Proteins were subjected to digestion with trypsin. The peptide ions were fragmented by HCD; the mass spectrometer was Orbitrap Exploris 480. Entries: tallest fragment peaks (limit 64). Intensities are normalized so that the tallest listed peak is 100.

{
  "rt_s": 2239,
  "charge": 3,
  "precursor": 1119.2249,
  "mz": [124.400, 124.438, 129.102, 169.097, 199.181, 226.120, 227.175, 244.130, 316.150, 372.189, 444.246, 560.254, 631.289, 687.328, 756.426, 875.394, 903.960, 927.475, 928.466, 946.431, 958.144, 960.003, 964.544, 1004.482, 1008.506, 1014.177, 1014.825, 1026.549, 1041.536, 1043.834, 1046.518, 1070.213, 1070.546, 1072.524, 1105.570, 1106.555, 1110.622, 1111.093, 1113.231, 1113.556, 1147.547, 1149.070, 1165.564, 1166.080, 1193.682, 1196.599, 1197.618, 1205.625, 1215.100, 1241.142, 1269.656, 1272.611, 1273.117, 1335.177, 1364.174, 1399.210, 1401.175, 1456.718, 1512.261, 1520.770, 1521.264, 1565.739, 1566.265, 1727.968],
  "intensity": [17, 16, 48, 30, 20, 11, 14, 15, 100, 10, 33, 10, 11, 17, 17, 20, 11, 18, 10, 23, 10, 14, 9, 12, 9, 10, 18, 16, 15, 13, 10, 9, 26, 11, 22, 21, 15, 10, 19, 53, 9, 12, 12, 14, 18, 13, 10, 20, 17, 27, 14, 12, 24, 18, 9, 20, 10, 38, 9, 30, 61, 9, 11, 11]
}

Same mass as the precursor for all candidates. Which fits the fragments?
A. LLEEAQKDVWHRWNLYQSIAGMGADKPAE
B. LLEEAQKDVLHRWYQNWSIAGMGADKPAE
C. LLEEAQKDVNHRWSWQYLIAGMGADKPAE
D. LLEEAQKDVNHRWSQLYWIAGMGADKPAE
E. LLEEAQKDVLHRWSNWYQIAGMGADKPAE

A fits best.

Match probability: 99%
Matched peaks: 169.097 -> int(PA), 199.181 -> a2, 227.175 -> b2, 244.130 -> int(KD), 316.150 -> y3, 372.189 -> int(QKD), 444.246 -> y4, 687.328 -> y7, 875.394 -> y9, 927.475 -> b8, 946.431 -> y10, 960.003 -> b15^2, 1026.549 -> b9, 1041.536 -> b16^2, 1043.834 -> y27^3, 1072.524 -> y19^2, 1105.570 -> b17^2, 1113.231 -> parent-H2O^3, 1113.556 -> parent-NH3^3, 1149.070 -> b18^2, 1165.564 -> y20^2, 1205.625 -> b19^2, 1215.100 -> y21^2, 1241.142 -> b20^2, 1269.656 -> b21^2, 1272.611 -> y22^2, 1273.117 -> y22^2 iso1, 1335.177 -> b22^2, 1399.210 -> b24^2, 1456.718 -> b25^2, 1512.261 -> b26-NH3^2, 1520.770 -> b26^2, 1521.264 -> b26^2 iso1